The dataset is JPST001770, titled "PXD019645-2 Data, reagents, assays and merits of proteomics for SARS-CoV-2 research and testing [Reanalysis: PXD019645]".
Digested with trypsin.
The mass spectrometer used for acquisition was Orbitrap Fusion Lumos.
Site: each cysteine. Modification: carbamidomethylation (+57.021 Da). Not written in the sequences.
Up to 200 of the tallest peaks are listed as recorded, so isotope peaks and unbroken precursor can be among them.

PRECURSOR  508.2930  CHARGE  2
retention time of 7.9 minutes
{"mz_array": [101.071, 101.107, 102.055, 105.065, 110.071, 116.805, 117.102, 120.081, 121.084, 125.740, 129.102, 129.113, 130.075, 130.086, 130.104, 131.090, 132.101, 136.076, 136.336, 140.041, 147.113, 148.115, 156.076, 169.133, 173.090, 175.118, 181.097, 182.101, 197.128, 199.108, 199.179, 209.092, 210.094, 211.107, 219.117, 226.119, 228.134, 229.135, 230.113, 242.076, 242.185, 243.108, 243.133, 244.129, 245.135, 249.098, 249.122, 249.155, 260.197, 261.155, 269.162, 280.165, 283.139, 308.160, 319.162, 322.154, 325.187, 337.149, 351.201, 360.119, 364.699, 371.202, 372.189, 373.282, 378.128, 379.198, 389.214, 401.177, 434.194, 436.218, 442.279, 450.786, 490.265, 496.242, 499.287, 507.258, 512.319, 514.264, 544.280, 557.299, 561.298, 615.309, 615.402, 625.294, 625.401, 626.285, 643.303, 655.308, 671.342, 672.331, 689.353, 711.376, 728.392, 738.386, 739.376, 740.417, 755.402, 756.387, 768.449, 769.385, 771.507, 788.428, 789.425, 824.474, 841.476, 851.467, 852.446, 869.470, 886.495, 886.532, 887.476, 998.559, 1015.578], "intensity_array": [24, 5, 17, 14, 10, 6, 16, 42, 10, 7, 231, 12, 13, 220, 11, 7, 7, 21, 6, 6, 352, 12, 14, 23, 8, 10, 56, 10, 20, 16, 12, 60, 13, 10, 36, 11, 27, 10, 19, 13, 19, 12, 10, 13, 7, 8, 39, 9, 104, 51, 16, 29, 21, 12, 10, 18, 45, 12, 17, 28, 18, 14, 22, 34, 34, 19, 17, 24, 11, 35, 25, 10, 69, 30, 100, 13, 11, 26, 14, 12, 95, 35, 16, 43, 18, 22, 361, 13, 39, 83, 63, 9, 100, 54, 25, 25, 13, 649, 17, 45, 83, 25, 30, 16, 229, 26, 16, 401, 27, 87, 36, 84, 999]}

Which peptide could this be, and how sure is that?
#1 EDRLELLK	0.99

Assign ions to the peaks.
imm K at 101.107; a1 at 102.055; y1-18 at 129.102; imm R at 129.113; y1-17 at 130.086; y1-17 isotope at 131.090; y1 at 147.113; y1 isotope at 148.115; y2-18 at 242.185; internal-LE at 243.133; b4-17(2+) at 249.122; y2 at 260.197; b5(2+) at 322.154; y3 at 373.282; b3 at 401.177; precursor-18(2+) at 499.287; internal-RLEL at 512.319; b4 at 514.264; a5 at 615.309; y5 at 615.402; b5-18 at 625.294; b5 at 643.303; a6 at 728.392; b6 at 756.387; y6 at 771.507; a7 at 841.476; b7-18 at 851.467; b7-17 at 852.446; b7 at 869.470; y7 at 886.532; precursor at 1015.578

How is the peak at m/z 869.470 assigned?
That peak, m/z 869.470, is b7: the first 7 residues (EDRLELL), charge 1+.

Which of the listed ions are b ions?
b3, b4, b5, b6 and b7.

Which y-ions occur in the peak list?
y1, y2, y3, y5, y6 and y7.